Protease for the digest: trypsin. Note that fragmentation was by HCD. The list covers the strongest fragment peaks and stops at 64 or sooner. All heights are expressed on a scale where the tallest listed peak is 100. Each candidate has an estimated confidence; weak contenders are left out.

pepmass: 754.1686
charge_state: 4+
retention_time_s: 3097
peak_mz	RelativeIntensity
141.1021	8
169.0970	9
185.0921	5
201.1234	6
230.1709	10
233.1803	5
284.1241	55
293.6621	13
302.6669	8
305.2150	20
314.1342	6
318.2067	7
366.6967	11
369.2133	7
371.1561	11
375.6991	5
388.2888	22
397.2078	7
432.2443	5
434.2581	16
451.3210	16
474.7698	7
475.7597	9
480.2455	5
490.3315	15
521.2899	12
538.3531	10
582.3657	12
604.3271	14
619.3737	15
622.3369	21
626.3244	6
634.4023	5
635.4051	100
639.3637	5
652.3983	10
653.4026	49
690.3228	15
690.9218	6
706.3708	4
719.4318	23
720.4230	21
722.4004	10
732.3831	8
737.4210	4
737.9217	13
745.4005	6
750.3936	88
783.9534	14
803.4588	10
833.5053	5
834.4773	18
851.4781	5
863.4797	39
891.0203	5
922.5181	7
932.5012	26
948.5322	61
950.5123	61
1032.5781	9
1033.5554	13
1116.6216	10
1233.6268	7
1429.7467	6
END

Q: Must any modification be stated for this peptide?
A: Modified: yes (a TMTpro tag on the N-terminus, a TMTpro tag on K14 and a TMTpro tag on K20).

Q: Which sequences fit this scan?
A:
1. (tmtpro)-ESTQLSPADLTEGK(tmtpro)PTDPSK(tmtpro): 99%

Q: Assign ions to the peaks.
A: 635.41 y3 | 750.39 b4 | 948.53 y6 | 950.51 b6 | 284.12 internal-PAD | 863.48 b5 | 932.50 b6-H2O | 719.43 y8²⁺ | 622.34 b3 | 720.42 internal-TEGK(tmtpro) | 305.22 intact tag | 834.48 y10²⁺ | 451.32 y1 | 434.26 b1 | 490.33 internal-GK(tmtpro) | 619.37 internal-EGK(tmtpro) | 604.33 b3-H2O | 783.95 y9²⁺ | 521.29 b2 | 371.16 internal-SPAD | 538.35 y2 | 722.40 a4 | 169.10 internal-PA | 1032.58 y14²⁺ | 141.10 internal-PA-CO | 732.38 b4-H2O | 474.77 y6²⁺ | 369.21 internal-LSPA | 397.21 internal-PADL | 1233.63 b9 | 922.52 a6 | 318.21 y3²⁺ | 201.12 internal-LS | 314.13 internal-PTD | 1429.75 b11-H2O | 690.92 y7²⁺ | 185.09 internal-SP | 891.02 y11²⁺ | 851.48 y5

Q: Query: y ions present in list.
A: y1, y2, y3, y5, y6, y7, y8, y9, y10, y11 and y14.

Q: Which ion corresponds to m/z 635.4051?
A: m/z 635.4051 is identified as y3, representing the last 3 residues (PSK), charge 1+.

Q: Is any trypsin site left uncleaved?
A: None were missed.